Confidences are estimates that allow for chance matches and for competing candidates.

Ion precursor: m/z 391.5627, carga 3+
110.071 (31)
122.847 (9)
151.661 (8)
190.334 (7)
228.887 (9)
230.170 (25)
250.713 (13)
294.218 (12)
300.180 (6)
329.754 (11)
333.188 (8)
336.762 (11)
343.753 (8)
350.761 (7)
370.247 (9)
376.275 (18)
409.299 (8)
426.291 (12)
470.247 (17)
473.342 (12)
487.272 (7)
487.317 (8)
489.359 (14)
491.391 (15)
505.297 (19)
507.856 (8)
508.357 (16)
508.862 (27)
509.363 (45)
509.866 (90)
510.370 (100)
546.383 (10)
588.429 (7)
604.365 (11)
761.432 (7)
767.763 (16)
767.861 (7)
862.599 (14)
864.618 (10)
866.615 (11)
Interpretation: (tmt)-FQVVHASR (confidence 90%)
PTMs: a TMT 6/10/11-plex tag on the N-terminus | Theoretical neutral mass: 1171.6665 Da | Precursor error: -0.2 ppm | Backbone bonds with an ion: 4 of 7 | Residues the ladder does not order: F1-Q2, A6-R8
Annotation:
* 110.071 = imm H
* 230.170 = tag ion
* 505.297 = b2
* 470.247 = y4
* 604.365 = b3
* 333.188 = y3

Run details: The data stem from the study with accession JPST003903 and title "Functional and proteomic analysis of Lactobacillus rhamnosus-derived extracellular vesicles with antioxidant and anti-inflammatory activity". This one is from Lacticaseibacillus rhamnosus. Experimental condition: strain: BS-Pro-8 (KCTC 15876BP); material: bacterial vesicles (extracellular vesicles and cell-derived vesicles, pooled); method: TMT 6-plex, nano-LC C18, Orbitrap Exploris 480; tmt channels: extracellular vesicles and cell-derived vesicles. The digestion used trypsin. Fragmentation = HCD.